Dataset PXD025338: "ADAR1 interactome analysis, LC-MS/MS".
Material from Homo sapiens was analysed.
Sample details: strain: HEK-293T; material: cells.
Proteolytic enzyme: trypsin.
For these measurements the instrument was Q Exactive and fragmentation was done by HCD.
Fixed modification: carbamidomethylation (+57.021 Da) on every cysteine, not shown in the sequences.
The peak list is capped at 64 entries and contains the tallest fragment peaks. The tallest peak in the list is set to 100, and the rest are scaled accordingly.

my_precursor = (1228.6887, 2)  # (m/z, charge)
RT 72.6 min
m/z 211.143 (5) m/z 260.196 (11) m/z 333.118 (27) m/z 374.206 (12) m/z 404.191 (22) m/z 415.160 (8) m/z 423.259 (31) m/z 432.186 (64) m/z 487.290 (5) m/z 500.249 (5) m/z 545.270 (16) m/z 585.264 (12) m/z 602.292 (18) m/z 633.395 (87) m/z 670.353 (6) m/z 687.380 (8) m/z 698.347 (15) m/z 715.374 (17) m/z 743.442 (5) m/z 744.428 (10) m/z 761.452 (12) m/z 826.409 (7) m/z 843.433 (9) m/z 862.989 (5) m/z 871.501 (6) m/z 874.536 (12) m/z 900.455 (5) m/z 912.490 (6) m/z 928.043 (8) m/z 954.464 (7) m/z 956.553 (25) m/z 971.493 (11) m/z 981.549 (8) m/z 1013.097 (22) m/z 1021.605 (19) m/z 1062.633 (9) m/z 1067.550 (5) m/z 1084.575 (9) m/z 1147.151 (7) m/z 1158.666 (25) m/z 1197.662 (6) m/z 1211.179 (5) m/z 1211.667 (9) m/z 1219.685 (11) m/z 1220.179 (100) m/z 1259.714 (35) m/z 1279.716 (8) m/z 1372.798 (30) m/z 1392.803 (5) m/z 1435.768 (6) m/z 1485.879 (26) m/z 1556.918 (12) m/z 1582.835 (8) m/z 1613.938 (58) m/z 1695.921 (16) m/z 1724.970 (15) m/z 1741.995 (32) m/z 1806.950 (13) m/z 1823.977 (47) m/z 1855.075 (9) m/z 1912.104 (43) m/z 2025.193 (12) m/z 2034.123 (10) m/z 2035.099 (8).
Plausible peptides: {"W(diox)NVLGLQGALLTHFLQPIYLK": "90%"}
Modifications: dioxidation on W1 | Calculated mass: 2455.3628 Da | Matched intensity: 95% | Bond coverage: 17 of 20 | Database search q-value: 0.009 | Species: Homo sapiens | Order not fixed by the main ion series: W1-N2, P17-I18, L20-K21
Fragment ions:
PI internal	211.14
y2	260.20
b2	333.12
PIY internal	374.21
a3	404.19
b3-NH3	415.16
y3	423.26
b3	432.19
PIYL internal	487.29
b4	545.27
b5-NH3	585.26
b5	602.29
y5	633.40
a6	687.38
b6-NH3	698.35
b6	715.37
y12^2	743.44
y6-NH3	744.43
y6	761.45
b7-NH3	826.41
b7	843.43
y15-NH3^2	862.99
y15^2	871.50
y7	874.54
b8	900.46
b16^2	912.49
y16^2	928.04
b9-NH3	954.46
y17^2	956.55
b9	971.49
y18^2	1013.10
y8	1021.61
y19^2	1062.63
b10-NH3	1067.55
b10	1084.58
y9	1158.67
b11	1197.66
parent-H2O^2	1219.69
parent-NH3^2	1220.18
y10	1259.71
y11	1372.80
b13	1435.77
y12	1485.88
y13	1556.92
b14	1582.84
y14	1613.94
b15	1695.92
y15-NH3	1724.97
y15	1742.00
b16-NH3	1806.95
b16	1823.98
y16	1855.08
y17	1912.10
y18	2025.19
b18	2034.12